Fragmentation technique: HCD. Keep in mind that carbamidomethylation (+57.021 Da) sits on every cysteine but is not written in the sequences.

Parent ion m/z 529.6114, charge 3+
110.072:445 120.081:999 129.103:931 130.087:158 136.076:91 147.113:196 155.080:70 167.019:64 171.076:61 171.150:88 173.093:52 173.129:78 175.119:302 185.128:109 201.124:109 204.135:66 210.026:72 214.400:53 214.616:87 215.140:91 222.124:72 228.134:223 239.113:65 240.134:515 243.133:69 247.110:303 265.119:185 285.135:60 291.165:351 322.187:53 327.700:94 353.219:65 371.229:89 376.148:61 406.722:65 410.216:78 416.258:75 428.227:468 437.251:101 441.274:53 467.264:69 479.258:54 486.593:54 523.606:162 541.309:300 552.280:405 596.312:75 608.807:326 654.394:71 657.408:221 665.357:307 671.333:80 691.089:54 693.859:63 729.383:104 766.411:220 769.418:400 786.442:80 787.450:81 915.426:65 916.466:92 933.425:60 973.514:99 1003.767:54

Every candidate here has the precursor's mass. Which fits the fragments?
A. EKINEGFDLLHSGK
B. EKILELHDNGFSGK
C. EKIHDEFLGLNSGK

Answer: A
Matches (b and y ions) = 16 for A, 7 for B and 7 for C.

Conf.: near certain, 99%
Annotation: 110.072 (Imm-H) | 120.081 (Imm-F) | 129.103 (y1-H2O) | 130.087 (y1-NH3) | 147.113 (y1) | 204.135 (y2) | 214.616 (y4++) | 228.134 (internal IN) | 240.134 (b2-H2O) | 291.165 (y3) | 327.700 (y6++) | 353.219 (b3-H2O) | 371.229 (b3) | 410.216 (y4-H2O) | 428.227 (y4) | 467.264 (b4-H2O) | 479.258 (internal DLLH) | 486.593 (y13+++) | 523.606 (precursor-H2O+++) | 541.309 (y5) | 596.312 (b5-H2O) | 608.807 (y11++) | 654.394 (y6) | 665.357 (y12++) | 671.333 (b6) | 729.383 (y13++) | 769.418 (y7) | 915.426 (b8-H2O) | 933.425 (b8) | 973.514 (y9)